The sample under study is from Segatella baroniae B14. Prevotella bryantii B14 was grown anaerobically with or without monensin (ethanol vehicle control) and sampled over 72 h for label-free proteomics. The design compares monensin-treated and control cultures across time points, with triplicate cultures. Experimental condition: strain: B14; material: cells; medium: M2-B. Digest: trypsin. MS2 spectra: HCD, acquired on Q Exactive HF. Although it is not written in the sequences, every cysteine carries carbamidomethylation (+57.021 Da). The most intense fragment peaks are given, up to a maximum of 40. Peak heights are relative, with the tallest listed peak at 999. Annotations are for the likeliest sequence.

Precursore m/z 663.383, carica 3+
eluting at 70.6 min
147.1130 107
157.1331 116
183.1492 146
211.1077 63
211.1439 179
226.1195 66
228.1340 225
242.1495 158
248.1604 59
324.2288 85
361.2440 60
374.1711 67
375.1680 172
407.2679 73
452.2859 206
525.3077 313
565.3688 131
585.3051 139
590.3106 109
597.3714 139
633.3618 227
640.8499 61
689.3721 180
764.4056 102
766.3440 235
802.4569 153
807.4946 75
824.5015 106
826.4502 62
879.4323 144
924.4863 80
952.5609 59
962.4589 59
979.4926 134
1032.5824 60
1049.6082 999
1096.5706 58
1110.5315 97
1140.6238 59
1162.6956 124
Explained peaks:
1049.6082,y9
525.3077,y9++
228.1340,b2
452.2859,int. PIIQ
689.3721,int. PQNIHV
211.1439,int. PI
375.1680,b3
242.1495,int. IQ
183.1492,int. PI-CO
585.3051,b5
597.3714,y5
565.3688,int. PIIQI
1162.6956,y10
147.1130,y1
824.5015,y7
324.2288,int. PII
807.4946,y14++
226.1195,int. PQ
211.1077,b2-NH3
826.4502,b7
1032.5824,y9-NH3
361.2440,y3
248.1604,y2
952.5609,y8
Interpretation: LNM[Oxidation]PIIQIPQNIHVLTK (secure, 99%)
Modifications: oxidation on M3
Matched intensity: 69%
Cleavages seen: 11 of 16
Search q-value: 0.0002
Protein: TonB-dependent siderophore receptor (PBR_0438, D8DUF8)
Location: 71-87
Taxon: Segatella baroniae